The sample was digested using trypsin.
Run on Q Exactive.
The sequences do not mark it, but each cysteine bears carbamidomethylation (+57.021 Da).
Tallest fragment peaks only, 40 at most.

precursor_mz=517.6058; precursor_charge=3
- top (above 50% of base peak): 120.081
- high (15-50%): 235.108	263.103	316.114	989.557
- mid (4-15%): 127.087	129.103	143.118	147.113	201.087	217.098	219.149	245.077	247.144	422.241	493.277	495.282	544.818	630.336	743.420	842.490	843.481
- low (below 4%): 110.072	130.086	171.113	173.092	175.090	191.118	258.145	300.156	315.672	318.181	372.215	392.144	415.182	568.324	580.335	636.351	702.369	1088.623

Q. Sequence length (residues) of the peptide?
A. The peptide has 13 residues.

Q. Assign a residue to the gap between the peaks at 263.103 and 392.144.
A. That is a gap of 129.041, so it matches glutamate (E) (residue mass 129.043).

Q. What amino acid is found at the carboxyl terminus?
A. It is lysine (K).

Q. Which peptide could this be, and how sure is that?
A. FDEAVFVLHAFQK [near certain, 99%]

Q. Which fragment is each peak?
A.
120.081: imm(F)
316.114: int(DEA)
989.557: y8
263.103: b2
235.108: a2
245.077: int(DE)
743.420: y6
630.336: y5
842.490: y7
201.087: int(EA)
495.282: y8²⁺
493.277: y4
129.103: y1-H2O
143.118: int(AV-CO)
147.113: y1
247.144: y4²⁺
843.481: y7 iso1
544.818: y9²⁺
422.241: y3
110.072: imm(H)
415.182: int(DEAV)
130.086: y1-NH3
300.156: int(EAV)
173.092: int(EA-CO)
392.144: b3
1088.623: y9
171.113: int(AV)
318.181: int(AVF)
580.335: y10²⁺
702.369: y12²⁺
372.215: y6²⁺
315.672: y5²⁺
258.145: y2-NH3

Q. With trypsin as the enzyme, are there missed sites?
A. None were missed.